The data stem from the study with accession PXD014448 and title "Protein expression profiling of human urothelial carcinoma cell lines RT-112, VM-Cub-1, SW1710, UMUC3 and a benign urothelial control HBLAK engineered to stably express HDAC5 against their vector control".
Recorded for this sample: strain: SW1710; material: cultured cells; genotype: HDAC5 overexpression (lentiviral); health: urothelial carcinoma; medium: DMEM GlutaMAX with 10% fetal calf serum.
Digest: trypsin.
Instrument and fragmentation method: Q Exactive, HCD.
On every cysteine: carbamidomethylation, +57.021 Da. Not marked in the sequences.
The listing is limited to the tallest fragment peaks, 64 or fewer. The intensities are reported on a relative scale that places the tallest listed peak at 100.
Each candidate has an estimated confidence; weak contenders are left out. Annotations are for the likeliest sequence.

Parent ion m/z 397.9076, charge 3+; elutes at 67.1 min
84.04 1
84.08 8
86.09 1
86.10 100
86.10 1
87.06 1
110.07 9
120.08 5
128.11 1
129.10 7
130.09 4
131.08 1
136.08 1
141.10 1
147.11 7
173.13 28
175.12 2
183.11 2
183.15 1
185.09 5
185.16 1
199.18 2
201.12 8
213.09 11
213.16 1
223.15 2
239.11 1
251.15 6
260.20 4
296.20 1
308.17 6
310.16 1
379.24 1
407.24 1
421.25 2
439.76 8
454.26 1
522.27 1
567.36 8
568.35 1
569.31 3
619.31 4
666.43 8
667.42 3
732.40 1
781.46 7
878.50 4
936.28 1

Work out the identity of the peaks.
y1 147.11, y2 260.20, y5 567.36, y6 666.43, y7 781.46, y8 878.50, y8²⁺ 439.76, b2 201.12, y1-H2O 129.10, y1-NH3 130.09, y3-H2O 379.24, b2-H2O 183.11, b3-H2O 296.20, a2 173.13, int(PD-CO) 185.09, int(PD) 213.09, int(LH-CO) 223.15, int(LH) 251.15, int(GLH) 308.17, int(VGLH) 407.24, int(GLHL) 421.25, int(PDVGLH) 619.31, imm. K-NH3 84.08, imm. L/I 86.10, imm. H 110.07

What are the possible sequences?
  ISIPDVGLHLK (99%)

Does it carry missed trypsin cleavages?
No, none.

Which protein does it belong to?
Neuroblast differentiation-associated protein AHNAK (AHNAK, Q09666), residues 1451 to 1461.

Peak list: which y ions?
y1, y2, y5, y6, y7 and y8.

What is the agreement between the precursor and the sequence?
Computed m/z 397.9080, giving -1.1 ppm error.